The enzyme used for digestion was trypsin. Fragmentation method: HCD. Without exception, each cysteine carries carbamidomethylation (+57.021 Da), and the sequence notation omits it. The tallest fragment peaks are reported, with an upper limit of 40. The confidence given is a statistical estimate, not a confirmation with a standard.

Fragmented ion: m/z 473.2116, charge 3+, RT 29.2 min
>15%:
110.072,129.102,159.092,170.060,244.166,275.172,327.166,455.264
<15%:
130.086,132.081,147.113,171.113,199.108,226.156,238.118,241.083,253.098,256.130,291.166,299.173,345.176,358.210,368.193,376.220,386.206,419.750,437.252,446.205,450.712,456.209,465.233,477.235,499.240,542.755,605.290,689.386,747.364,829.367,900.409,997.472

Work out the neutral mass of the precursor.
1416.613 Da, the result of (m/z minus 1.00728) times 3.

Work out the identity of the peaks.
147.113	y1
291.166	y3
477.235	y5
605.290	y6
900.409	y9
450.712	y9^2+
997.472	y10
499.240	y10^2+
542.755	y11^2+
129.102	y1-18
130.086	y1-17
238.118	int SPA-18
256.130	int SPA
110.072	imm. H
159.092	imm. W

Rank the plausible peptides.
WM(+15.99)SPASHQGEGSK
Reliability: confident

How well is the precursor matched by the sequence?
The error is +2.6 ppm relative to the theoretical m/z of 473.2103.

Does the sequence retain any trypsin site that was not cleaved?
No missed cleavages.

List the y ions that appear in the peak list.
y1, y3, y5, y6, y9, y10 and y11.